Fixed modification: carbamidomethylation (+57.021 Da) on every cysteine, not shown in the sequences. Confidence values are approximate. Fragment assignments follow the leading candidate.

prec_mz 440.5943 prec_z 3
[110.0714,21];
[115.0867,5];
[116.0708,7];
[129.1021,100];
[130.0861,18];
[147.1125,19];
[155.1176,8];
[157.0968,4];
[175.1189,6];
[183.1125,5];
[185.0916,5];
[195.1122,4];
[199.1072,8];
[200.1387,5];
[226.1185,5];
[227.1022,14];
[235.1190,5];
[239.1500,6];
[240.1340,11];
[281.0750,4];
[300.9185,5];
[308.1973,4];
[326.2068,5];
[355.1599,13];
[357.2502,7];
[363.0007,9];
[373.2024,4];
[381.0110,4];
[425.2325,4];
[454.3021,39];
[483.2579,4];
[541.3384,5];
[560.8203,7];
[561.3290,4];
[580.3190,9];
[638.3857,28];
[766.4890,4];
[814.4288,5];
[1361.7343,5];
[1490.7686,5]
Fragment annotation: 129.1021 (y1-H2O), 130.0861 (y1-NH3), 147.1125 (y1), 183.1125 (b2-NH3), 200.1387 (b2), 308.1973 (int(PPL)), 355.1599 (int(PEQ)), 357.2502 (y3), 454.3021 (y4), 483.2579 (int(PEQK)), 541.3384 (y5), 560.8203 (y10 2+), 638.3857 (y6), 766.4890 (y7)
ID: KAPEQKPSPPLK - 99%
Mods: none
Error: +0.1 ppm
Bonds covered: 7 of 11
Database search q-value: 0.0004

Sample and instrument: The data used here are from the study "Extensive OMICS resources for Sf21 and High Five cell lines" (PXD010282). Species listed for the study: Spodoptera frugiperda and Trichoplusia ni. Recorded for this sample: strain: Sf21; material: cells; extract: tryptic peptides, high pH reversed-phase prefractionated; method: MaxQuant Andromeda peak list, HCD FTMS. Protein digestion was performed with trypsin. Where isotope peaks gave a fragment's charge, it was converted to its singly charged m/z.